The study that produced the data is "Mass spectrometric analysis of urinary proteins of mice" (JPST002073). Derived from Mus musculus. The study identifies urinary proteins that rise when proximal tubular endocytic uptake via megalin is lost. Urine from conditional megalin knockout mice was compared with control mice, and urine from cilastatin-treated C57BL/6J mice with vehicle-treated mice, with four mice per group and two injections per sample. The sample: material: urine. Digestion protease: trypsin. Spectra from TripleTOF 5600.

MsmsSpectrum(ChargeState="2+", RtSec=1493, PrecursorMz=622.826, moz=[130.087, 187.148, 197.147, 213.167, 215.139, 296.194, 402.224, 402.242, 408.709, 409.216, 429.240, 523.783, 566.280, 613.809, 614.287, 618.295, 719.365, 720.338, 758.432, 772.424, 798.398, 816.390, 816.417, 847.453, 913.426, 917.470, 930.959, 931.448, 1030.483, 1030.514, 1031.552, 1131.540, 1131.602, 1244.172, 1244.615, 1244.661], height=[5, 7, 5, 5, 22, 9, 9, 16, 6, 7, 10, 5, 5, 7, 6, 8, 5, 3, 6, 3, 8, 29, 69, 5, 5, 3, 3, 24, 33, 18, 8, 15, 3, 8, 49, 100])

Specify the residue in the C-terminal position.
Lysine [K].

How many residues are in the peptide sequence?
Length: 12 residues.

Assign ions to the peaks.
y4 = 402.242, y7 +TTD = 719.365, y8 +P = 816.417, y8 2+ = 408.709, y9 +D = 931.448, y10 +V = 1030.514, y11 +T = 1131.540, y11 2+ = 566.280, b2 +IT = 215.139, b4 +VD = 429.240, y1-NH3 = 130.087, y8-H2O = 798.398, y9-H2O = 913.426, b3-H2O = 296.194, a2 = 187.148, precursor-H2O 2+ = 613.809

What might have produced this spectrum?
#1 ITVDPTTDGPTK (high, 99%)

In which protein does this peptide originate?
Collagen alpha-1(XII) chain (Col12a1, Q60847), residues 57 to 68.